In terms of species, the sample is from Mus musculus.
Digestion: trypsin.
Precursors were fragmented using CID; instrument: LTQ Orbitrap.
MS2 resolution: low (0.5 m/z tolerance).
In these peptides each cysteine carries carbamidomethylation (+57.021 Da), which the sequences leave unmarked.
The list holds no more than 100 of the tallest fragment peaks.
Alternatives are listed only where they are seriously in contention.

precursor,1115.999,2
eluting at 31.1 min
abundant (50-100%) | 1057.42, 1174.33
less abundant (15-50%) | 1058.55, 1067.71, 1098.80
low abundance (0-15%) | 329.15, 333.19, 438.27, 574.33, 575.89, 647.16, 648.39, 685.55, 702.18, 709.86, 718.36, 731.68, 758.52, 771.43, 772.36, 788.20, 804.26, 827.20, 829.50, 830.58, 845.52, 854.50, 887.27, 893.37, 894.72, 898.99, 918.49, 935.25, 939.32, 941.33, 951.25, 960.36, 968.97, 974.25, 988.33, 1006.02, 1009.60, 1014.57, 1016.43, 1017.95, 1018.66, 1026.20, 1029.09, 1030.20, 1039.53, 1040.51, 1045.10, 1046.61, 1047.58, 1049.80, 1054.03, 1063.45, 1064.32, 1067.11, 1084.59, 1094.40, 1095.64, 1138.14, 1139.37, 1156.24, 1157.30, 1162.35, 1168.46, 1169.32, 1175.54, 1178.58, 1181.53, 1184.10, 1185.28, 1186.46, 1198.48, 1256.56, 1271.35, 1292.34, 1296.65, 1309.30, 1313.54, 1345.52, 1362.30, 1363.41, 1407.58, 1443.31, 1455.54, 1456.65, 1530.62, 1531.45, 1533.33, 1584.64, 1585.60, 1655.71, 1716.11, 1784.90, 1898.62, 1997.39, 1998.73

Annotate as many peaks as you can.
647.16 -> y6; 771.43 -> b7-18; 829.50 -> y15(2+); 960.36 -> y9; 1039.53 -> y10-18; 1057.42 -> y10; 1058.55 -> y10 iso1; 1156.24 -> b10-18; 1168.46 -> y11-17; 1169.32 -> y11-17 iso1; 1174.33 -> b10; 1313.54 -> y12; 1455.54 -> b13; 1456.65 -> b13 iso1; 1584.64 -> b14; 1585.60 -> b14 iso1

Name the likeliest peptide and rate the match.
1. SLEEDQSEQQPPSEAQDVSK, probability 99%

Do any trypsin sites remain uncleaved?
There are none.

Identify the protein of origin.
Bromodomain testis-specific protein (Brdt, Q91Y44), residues 893 to 912.